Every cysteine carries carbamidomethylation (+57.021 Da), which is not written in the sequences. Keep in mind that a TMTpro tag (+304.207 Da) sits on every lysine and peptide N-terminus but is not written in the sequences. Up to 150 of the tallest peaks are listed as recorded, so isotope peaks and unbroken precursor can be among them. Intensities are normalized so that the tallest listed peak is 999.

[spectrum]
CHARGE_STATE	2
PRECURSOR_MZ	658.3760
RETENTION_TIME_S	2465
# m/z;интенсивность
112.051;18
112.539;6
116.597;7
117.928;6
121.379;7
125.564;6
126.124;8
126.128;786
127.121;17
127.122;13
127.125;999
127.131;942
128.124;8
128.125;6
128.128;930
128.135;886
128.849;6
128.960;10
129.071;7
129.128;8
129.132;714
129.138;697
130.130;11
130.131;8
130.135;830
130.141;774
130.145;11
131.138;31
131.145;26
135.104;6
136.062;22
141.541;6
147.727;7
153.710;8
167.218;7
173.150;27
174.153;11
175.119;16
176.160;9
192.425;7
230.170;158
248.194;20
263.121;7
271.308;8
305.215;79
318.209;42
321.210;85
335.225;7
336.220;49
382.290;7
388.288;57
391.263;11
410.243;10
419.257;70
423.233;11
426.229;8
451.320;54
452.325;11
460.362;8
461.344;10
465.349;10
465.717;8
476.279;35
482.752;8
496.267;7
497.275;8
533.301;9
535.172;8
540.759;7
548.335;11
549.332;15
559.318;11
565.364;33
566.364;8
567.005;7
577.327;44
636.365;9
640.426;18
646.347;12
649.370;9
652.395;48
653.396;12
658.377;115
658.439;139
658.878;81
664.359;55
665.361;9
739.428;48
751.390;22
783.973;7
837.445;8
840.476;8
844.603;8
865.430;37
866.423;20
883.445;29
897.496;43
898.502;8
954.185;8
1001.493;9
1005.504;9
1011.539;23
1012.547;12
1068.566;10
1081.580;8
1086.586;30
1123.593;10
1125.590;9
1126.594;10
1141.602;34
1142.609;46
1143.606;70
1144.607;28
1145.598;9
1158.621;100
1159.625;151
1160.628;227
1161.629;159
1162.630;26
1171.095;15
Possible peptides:
  NGTSSNK: 99%
Modifications: only the fixed ones
Precursor mass error: -1.1 ppm
Backbone bonds with an ion: 6 of 6
Protein: Signal transducing adapter molecule 2 (STAM2, O75886)
Location: 157-163
Stretches of unproven order: none
Identified fragments:
- 126.12: tag reporter
- 126.13: tag reporter
- 127.12: tag reporter
- 127.12: tag reporter
- 127.13: tag reporter
- 127.13: tag reporter
- 128.12: tag reporter
- 128.13: tag reporter
- 128.13: tag reporter
- 128.14: tag reporter
- 129.13: tag reporter
- 129.13: tag reporter
- 129.14: tag reporter
- 130.13: tag reporter
- 130.13: tag reporter
- 130.14: tag reporter
- 130.14: tag reporter
- 130.15: tag reporter
- 131.14: tag reporter
- 131.15: tag reporter
- 305.22: tag ion
- 391.26: a1
- 419.26: b1
- 451.32: y1
- 452.33: y1 M+1
- 476.28: b2
- 548.34: y2-NH3
- 549.33: a3
- 559.32: b3-H2O
- 565.36: y2
- 566.36: y2 M+1
- 577.33: b3
- 636.37: a4
- 646.35: b4-H2O
- 649.37: prec-H2O++
- 652.40: y3
- 653.40: y3 M+1
- 658.38: prec++
- 658.88: prec++ M+1
- 664.36: b4
- 665.36: b4 M+1
- 739.43: y4
- 751.39: b5
- 840.48: y5
- 865.43: b6
- 897.50: y6
- 898.50: y6 M+1

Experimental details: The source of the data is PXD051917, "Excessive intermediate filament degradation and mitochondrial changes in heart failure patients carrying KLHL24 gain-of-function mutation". The sample originates from Homo sapiens. Digest: trypsin. Instrument: Orbitrap Exploris 480 (fragmentation by HCD).